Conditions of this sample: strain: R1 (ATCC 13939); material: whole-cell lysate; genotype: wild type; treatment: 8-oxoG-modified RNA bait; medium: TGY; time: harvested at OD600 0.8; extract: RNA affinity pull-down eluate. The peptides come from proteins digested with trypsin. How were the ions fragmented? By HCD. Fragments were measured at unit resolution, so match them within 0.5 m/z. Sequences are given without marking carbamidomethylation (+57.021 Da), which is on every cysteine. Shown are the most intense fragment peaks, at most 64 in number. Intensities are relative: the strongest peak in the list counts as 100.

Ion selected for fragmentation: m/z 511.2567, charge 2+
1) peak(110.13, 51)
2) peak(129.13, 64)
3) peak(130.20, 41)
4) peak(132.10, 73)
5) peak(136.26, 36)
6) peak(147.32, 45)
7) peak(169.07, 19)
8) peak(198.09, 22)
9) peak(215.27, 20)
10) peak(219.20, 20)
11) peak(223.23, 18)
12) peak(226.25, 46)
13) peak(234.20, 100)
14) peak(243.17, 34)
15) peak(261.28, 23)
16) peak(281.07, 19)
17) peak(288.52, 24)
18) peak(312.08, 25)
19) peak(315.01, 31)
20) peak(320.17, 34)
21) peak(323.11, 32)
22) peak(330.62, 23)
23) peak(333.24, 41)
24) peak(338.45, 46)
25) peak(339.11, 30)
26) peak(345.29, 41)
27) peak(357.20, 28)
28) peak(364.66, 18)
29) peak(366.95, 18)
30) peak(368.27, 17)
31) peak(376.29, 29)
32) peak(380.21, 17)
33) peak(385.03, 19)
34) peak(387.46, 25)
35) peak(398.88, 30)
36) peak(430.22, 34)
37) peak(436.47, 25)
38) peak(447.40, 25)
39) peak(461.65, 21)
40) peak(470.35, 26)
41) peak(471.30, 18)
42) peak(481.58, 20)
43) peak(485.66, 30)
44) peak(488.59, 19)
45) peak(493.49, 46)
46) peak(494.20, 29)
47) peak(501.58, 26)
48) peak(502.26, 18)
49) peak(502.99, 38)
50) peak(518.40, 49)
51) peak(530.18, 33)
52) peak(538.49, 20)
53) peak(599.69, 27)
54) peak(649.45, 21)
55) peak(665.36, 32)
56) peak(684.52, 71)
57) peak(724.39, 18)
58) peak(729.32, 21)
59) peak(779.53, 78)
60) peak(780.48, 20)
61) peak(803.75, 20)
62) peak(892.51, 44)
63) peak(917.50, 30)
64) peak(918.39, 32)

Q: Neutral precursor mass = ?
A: From (m/z − 1.00728) × 2 we get 1020.499 Da.

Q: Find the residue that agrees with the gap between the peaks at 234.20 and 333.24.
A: The peaks are 99.04 apart, matching valine (V) with residue mass 99.07.

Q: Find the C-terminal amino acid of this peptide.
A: Lysine (K)

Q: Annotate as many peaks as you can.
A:
147.32 → y1
234.20 → y2
333.24 → y3
518.40 → y5
665.36 → y6
779.53 → y7
243.17 → b2
357.20 → b3
129.13 → y1-18
339.11 → b3-18
215.27 → a2
502.26 → precursor-18^2
780.48 → y7 iso1

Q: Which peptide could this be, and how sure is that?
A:
#1 NQNFGQVSK [0.99]

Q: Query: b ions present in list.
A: b2 and b3.